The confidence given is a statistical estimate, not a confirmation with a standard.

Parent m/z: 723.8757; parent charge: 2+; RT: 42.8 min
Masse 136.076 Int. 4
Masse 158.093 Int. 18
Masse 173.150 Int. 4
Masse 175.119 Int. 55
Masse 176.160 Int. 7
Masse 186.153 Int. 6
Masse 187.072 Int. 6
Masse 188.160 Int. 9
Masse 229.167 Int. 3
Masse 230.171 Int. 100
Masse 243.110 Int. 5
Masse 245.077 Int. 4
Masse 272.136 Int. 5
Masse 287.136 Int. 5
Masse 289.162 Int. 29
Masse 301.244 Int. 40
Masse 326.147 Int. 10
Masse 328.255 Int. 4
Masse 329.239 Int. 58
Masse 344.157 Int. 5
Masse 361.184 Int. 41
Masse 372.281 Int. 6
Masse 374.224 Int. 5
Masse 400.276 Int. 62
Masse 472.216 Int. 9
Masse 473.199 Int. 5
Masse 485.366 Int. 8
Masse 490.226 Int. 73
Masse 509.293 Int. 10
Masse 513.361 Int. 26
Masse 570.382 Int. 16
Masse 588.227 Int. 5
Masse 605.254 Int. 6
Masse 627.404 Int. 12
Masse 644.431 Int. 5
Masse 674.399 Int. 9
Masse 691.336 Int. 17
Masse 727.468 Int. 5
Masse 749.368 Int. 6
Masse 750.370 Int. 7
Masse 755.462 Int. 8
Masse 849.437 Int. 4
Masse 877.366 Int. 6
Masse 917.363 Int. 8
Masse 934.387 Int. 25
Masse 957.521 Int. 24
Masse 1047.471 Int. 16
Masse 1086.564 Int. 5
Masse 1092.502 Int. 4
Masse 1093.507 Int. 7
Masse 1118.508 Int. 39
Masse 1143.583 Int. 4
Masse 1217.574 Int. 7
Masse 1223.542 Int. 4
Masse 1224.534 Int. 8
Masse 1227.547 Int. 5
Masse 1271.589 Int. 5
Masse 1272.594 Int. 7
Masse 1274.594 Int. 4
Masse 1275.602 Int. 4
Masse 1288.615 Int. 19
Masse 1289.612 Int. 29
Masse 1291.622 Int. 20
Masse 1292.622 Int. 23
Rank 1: [+229.1629]-VAIGGQSDEGER, probability 0.99
Matched intensity: 71%
Cleavages seen: 11 of 11
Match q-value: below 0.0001
Precursor neutral mass: 1445.737 Da
Identified fragments: 175.12 (y1 +R), 361.18 (y3 +GE), 490.23 (y4 +E), 605.25 (y5 +D), 877.37 (y8 +GQS), 934.39 (y9 +G), 1047.47 (y10 +I), 1118.51 (y11 +A), 329.24 (b1 +[+229.1629]-V), 400.28 (b2 +A), 513.36 (b3 +I), 570.38 (b4 +G), 627.40 (b5 +G), 755.46 (b6 +Q), 957.52 (b8 +SD), 1086.56 (b9 +E), 1143.58 (b10 +G), 158.09 (y1-NH3), 287.14 (y2-NH3), 344.16 (y3-NH3), 472.22 (y4-H2O), 473.20 (y4-NH3), 588.23 (y5-NH3), 917.36 (y9-NH3), 301.24 (a1), 372.28 (a2), 485.37 (a3), 727.47 (a6), 187.07 (EG internal), 243.11 (GGQ internal), 245.08 (DE internal), 230.17 (intact tag)

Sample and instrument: Sampled organism(s): Mus musculus. Cleavage enzyme: trypsin. These spectra were measured on Orbitrap Fusion Lumos.